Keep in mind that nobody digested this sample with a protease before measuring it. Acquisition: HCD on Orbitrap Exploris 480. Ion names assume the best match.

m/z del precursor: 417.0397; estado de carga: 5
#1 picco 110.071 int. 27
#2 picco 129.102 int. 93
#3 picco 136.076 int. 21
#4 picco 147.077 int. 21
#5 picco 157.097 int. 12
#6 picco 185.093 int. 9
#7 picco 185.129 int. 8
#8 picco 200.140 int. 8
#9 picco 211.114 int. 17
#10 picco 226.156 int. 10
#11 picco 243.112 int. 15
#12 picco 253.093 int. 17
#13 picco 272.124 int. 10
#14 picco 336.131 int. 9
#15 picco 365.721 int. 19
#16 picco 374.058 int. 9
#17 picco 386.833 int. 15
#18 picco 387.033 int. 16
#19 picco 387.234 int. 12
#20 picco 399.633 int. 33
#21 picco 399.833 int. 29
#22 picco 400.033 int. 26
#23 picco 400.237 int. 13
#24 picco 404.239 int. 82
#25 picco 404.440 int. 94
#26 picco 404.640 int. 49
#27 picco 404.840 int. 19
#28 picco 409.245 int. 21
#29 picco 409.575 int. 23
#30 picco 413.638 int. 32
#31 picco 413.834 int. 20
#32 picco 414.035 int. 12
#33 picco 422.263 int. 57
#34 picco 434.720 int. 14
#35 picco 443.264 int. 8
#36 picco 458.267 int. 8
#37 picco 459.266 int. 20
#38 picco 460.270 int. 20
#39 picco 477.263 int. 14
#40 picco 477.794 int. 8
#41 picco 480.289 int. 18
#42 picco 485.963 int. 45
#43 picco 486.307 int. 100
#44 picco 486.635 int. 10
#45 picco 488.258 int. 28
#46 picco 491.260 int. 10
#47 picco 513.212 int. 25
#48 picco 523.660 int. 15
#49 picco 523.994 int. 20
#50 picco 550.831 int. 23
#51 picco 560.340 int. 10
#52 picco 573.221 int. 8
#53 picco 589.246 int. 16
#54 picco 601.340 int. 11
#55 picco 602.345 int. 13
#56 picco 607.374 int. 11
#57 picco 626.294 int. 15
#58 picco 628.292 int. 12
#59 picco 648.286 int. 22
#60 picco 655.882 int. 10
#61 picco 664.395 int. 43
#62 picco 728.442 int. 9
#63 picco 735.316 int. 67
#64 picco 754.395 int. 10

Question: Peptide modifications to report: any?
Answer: Yes. Reportable: oxidation on M3.

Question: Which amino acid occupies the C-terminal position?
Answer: S = serine.

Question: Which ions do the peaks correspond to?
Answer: 486.307 is y8^2 | 404.440 is p-CH4SO^5 iso1 | 404.239 is p-CH4SO^5 | 422.263 is y7^2 | 404.640 is p-CH4SO^5 iso2 | 485.963 is y12^3 | 664.395 is y11^2 | 413.638 is p-NH3^5 | 110.071 is H immonium | 513.212 is b4 | 550.831 is y9^2 | 413.834 is p-NH3^5 iso1 | 523.994 is y13^3 iso1 | 404.840 is p-CH4SO^5 iso3 | 365.721 is y6^2 | 253.093 is b2 | 523.660 is y13^3 | 626.294 is b5 | 434.720 is b7^2 | 602.345 is y5 | 414.035 is p-NH3^5 iso2 | 607.374 is y10^2 | 491.260 is b8^2 | 655.882 is y11-NH3^2 | 754.395 is b6 | 728.442 is y12^2 | 336.131 is b3-CH4SO | 477.794 is y8-NH3^2 | 443.264 is y11^3

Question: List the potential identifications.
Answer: HDM(+15.99)ILKNIEKIKRPRSS, confident

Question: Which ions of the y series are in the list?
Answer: y5, y6, y7, y8, y9, y10, y11, y12 and y13.